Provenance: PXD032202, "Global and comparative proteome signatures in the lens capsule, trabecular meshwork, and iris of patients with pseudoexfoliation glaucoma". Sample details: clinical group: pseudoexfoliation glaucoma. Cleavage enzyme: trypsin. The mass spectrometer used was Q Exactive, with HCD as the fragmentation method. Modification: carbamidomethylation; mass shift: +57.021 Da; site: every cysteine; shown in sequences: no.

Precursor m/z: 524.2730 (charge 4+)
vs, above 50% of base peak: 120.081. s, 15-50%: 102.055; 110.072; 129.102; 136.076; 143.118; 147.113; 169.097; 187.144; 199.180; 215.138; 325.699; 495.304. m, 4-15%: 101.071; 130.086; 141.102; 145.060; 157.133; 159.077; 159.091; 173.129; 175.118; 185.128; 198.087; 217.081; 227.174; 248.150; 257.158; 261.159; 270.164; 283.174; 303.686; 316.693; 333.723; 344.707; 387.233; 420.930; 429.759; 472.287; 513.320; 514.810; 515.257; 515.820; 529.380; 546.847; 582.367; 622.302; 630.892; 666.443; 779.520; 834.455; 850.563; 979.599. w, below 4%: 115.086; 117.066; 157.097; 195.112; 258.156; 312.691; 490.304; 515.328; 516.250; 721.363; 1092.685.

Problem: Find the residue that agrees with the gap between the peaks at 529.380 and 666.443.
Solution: The spacing comes out at 137.063. That corresponds to histidine (H), residue mass 137.059.

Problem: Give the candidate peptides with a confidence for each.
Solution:
#1 GSAADSEESPAIEAIHLLRK (0.90)

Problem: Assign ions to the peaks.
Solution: 102.055: E immonium, 110.072: H immonium, 117.066: a2+, 129.102: y1-H2O+, 130.086: y1-NH3+, 145.060: b2+, 147.113: y1+, 198.087: b3-H2O+, 333.723: y5++, 420.930: y11+++, 490.304: y8++, 529.380: y4+, 546.847: y9++, 582.367: y10++, 630.892: y11++, 666.443: y5+, 779.520: y6+, 850.563: y7+, 979.599: y8+, 1092.685: y9+

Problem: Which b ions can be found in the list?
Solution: b2.

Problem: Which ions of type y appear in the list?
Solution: y1, y4, y5, y6, y7, y8, y9, y10 and y11.